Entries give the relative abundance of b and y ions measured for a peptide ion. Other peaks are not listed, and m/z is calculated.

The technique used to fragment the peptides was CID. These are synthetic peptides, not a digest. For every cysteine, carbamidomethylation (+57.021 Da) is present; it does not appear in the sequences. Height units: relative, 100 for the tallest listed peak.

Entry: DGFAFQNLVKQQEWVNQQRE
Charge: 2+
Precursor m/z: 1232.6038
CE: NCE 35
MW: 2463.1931
#mz	Relative intensity	ion
1175.090	100	y19 2+
1472.724	36	y11
959.469	27	y7
1344.629	19	y10
674.322	18	y5
1216.571	16	y9
1088.512	15	y8
1571.792	15	y12
773.390	13	y6
1073.045	10	y17 2+
1159.077	10	b19 2+
1037.527	8	y16 2+
893.415	7	b8
992.484	7	b9
1505.738	5	b13
1684.877	5	y13
1798.919	5	y14
1376.696	4	b12
1790.886	4	b15
560.279	3	y4
963.993	3	y15 2+
1248.637	3	b11
432.220	2	y3
899.963	2	y14 2+
1146.580	2	y18 2+
1691.818	2	b14
1904.929	2	b16
538.230	1	b5
666.288	1	b6
780.331	1	b7
895.947	1	b15 2+
1120.579	1	b10

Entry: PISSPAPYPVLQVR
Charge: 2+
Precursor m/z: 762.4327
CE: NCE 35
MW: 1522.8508
#mz	Relative intensity	ion
1139.657	100	y10
971.567	93	y8
1313.721	35	y12
711.451	30	y6
570.332	18	y10 2+
385.208	14	b4
553.298	13	b6
1226.689	13	y11
1042.604	12	y9
613.848	11	y11 2+
515.330	9	y4
486.287	8	y8 2+
813.414	8	b8
298.176	6	b3
657.364	6	y12 2+
1009.535	5	b10
402.246	4	y3
1122.619	4	b11
482.261	3	b5
713.906	3	y13 2+
874.515	3	y7
1349.746	3	b13
274.187	2	y2
1250.678	2	b12
650.351	1	b7

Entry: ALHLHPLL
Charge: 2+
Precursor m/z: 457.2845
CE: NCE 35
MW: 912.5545
#mz	Relative intensity	ion
391.737	100	b7 2+
365.224	79	y6 2+
572.330	65	b5
342.239	61	y3
322.187	17	b3
335.195	16	b6 2+
592.382	16	y5
435.271	15	b4
729.441	15	y6
421.766	6	y7 2+
479.298	5	y4
185.128	4	b2
245.186	4	y2
782.467	4	b7
669.383	3	b6

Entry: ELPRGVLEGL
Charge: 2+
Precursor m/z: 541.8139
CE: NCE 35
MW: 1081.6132
#mz	Relative intensity	ion
476.267	100	b9 2+
420.751	57	y8 2+
840.494	40	y8
496.288	23	b4
431.250	20	y4
477.293	20	y9 2+
894.504	20	b8
189.123	19	y2
765.462	19	b7
243.134	16	b2
951.526	14	b9
318.166	13	y3
652.378	12	b6
447.756	10	b8 2+
383.235	6	b7 2+
530.318	6	y5
340.187	5	b3
326.692	3	b6 2+
587.340	3	y6
372.224	2	y7 2+
743.441	2	y7
277.158	1	b5 2+
953.578	1	y9

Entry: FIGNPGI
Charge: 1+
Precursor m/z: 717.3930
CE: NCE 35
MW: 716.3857
#mz	Relative intensity	ion
432.224	100	b4
286.176	58	y3
261.160	20	b2
586.298	17	b6
457.241	9	y5
529.277	8	b5
400.219	6	y4
318.181	4	b3
570.325	2	y6

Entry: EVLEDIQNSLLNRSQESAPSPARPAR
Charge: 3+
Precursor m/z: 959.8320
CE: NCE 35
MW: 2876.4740
#mz	Relative intensity	ion
505.281	100	y10 2+
1352.188	56	b25 2+
1268.647	50	y23 2+
851.485	44	y8
1090.070	44	y20 2+
1204.125	44	y22 2+
426.246	37	y8 2+
1138.596	37	y11
1316.670	37	b24 2+
1353.687	37	y13
677.347	31	y13 2+
1146.612	31	y21 2+
1325.189	31	y24 2+
925.503	25	y17 2+
941.457	25	b8
343.209	19	y3
461.764	19	y9 2+
755.398	19	y14 2+
569.802	12	y11 2+
699.356	12	b6
754.432	12	y7
806.420	12	b14 2+
812.419	12	y15 2+
868.961	12	y16 2+
870.450	12	b15 2+
922.522	12	y9
1009.554	12	y10
1026.041	12	y19 2+
1028.490	12	b9
1254.658	12	b11
1868.935	12	b16
570.347	6	y5
586.272	6	b5
934.971	6	b16 2+
1524.802	6	b13

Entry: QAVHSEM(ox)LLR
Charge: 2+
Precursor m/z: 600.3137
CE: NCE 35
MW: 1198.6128
#mz	Relative intensity	ion
764.397	100	y6
901.456	100	y7
451.232	67	y7 2+
500.766	67	y8 2+
536.284	33	y9 2+

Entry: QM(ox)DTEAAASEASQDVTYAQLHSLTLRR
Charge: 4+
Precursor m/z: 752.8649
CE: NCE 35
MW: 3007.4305
#mz	Relative intensity	ion
944.505	100	y16 2+
980.024	66	y17 2+
836.960	39	y14 2+
900.989	37	y15 2+
1088.061	23	y19 2+
1044.545	22	y18 2+
779.447	20	y13 2+
729.912	18	y12 2+
796.747	18	y22 3+
834.330	17	b8
945.447	16	b26 3+
839.761	15	y23 3+
630.006	13	y16 3+
763.293	11	b7
773.068	11	y21 3+
696.699	10	y18 3+
692.256	9	b6
653.685	8	y17 3+
679.389	7	y11 2+
745.468	7	y6
373.238	5	y6 2+
911.786	5	y25 3+
1123.669	5	y9
453.261	4	y11 3+
597.857	4	y10 2+
873.444	4	y24 3+
921.362	3	b9
1050.404	3	b10
562.338	2	y9 2+
600.995	2	y15 3+
621.218	2	b5
658.436	2	y5
1121.442	2	b11
331.220	1	y2
441.767	1	y7 2+
1159.098	1	y21 2+

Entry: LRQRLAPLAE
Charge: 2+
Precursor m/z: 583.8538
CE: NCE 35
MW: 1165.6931
#mz	Relative intensity	ion
510.327	100	b9 2+
429.234	45	y4
474.809	37	b8 2+
897.515	30	y8
738.473	21	b6
369.740	19	b6 2+
500.271	19	y5
334.222	16	b5 2+
270.192	15	b2
554.352	15	b4
219.098	12	y2
418.267	12	b7 2+
527.312	10	y9 2+
769.457	10	y7
398.251	4	b3
449.261	4	y8 2+
667.436	4	b5
332.182	3	y3
835.526	3	b7
948.610	3	b8
1019.647	3	b9
613.356	1	y6

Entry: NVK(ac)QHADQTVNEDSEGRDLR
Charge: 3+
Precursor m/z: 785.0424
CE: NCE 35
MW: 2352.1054
#mz	Relative intensity	ion
1033.462	100	b18 2+
921.422	29	y16 2+
288.203	24	y2
1070.504	21	y18 2+
852.893	13	y15 2+
985.452	11	y17 2+
759.861	9	y13 2+
416.717	6	y7 2+
817.374	6	y14 2+
384.224	5	b3
720.379	5	b6
835.406	3	b7
1521.693	3	b13
595.773	2	y10 2+
639.315	2	b11 2+
649.342	2	b5
695.831	2	y12 2+
832.427	2	y7
1090.004	2	b19 2+
512.283	1	b4
616.353	1	y5
645.308	1	y11 2+
963.464	1	b8
1163.580	1	b10